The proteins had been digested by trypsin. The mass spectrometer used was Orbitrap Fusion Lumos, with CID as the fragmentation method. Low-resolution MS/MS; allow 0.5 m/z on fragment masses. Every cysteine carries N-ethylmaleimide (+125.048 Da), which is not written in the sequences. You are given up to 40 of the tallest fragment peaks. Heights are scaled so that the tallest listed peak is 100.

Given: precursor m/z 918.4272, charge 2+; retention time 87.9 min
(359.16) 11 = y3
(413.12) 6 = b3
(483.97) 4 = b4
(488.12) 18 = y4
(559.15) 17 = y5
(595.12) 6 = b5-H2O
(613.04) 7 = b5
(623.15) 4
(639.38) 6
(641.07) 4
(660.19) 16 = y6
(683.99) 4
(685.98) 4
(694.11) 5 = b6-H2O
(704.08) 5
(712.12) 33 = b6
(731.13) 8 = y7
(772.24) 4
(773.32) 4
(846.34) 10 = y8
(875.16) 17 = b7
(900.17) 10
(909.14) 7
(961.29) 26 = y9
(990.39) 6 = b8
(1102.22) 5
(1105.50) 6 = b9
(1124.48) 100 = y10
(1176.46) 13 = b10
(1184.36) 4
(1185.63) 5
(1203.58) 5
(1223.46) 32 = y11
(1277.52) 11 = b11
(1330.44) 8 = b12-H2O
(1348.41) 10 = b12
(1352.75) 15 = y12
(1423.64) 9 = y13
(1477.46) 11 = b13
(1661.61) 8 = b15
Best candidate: ACIAEVYDDATAEAIR
Confidence: 99%
Alternative assignments: none found
Monoisotopic mass: 1834.8407 Da | Matched intensity: 85% | Backbone bonds with an ion: 12 of 15 | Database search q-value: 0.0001 | Observed mass: 1834.840 Da